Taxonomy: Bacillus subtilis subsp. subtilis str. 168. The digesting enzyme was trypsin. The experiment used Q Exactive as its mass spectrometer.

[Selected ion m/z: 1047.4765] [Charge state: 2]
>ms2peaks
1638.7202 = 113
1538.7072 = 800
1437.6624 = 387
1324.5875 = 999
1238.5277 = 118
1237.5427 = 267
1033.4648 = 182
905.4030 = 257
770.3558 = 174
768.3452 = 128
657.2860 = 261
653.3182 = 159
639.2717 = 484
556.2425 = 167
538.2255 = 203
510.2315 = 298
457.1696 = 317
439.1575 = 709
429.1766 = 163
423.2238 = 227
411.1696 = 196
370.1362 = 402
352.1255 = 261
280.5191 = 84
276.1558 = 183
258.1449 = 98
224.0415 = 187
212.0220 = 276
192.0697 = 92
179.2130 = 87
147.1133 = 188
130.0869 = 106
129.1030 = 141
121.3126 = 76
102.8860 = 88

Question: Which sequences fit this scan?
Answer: (-17.03)-QNSGSVTISGFQHDTEFEK - secure, 99%

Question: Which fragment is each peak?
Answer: y11 at 1324.59 | y13 at 1538.71 | b5-H2O at 439.16 | b7-H2O at 639.27 | b4 at 370.14 | y12 at 1437.66 | b5 at 457.17 | y10 at 1237.54 | b7 at 657.29 | b4-H2O at 352.13 | y7 at 905.40 | y3 at 423.22 | b6-H2O at 538.23 | y1 at 147.11 | y2 at 276.16 | y8 at 1033.46 | b6 at 556.24 | a5 at 429.18 | y5 at 653.32 | y1-H2O at 129.10 | y6 at 768.35 | y1-NH3 at 130.09 | y2-H2O at 258.14

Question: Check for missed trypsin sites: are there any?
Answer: The peptide contains none.

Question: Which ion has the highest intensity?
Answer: The identity of the m/z 1324.5875 peak is y11: the last 11 residues (SGFQHDTEFEK), charge 1+.